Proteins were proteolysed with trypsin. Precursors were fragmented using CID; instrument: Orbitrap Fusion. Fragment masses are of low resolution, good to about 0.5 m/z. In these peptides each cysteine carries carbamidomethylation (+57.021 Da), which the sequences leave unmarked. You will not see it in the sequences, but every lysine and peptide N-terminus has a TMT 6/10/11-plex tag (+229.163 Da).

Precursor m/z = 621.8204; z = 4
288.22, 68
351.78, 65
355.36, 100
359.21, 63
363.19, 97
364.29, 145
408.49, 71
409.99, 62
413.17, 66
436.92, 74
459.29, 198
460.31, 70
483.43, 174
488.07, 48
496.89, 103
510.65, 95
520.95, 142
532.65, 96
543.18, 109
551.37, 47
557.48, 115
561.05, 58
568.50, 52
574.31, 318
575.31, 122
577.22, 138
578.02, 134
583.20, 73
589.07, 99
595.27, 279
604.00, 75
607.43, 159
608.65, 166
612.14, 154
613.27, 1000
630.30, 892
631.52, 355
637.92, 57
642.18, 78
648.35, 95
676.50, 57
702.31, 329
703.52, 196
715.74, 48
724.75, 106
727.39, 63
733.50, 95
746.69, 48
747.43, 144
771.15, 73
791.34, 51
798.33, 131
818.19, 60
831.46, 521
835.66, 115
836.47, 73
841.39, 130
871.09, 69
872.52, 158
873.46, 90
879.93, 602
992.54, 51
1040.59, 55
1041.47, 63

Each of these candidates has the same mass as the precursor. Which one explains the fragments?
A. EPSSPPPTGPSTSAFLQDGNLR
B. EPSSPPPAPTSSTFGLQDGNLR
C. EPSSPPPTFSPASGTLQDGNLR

EPSSPPPAPTSSTFGLQDGNLR (B).

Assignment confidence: 99%
Interpreted peaks: 288.22 (y(2) +LR) | 459.29 (y(4) +GN) | 574.31 (y(5) +D) | 702.31 (y(6) +Q) | 351.78 (y(6)^2) | 872.52 (y(8) +GL) | 436.92 (y(8)^2) | 879.93 (y(17)^2) | 359.21 (b(1) +E) | 543.18 (b(3) +PS) | 630.30 (b(4) +S) | 727.39 (b(5) +P) | 992.54 (b(8) +PPA) | 496.89 (b(8)^2) | 733.50 (b(13)^2) | 835.66 (b(15)^2 +FG) | 460.31 (y(4) M+1) | 575.31 (y(5) M+1) | 873.46 (y(8) M+1)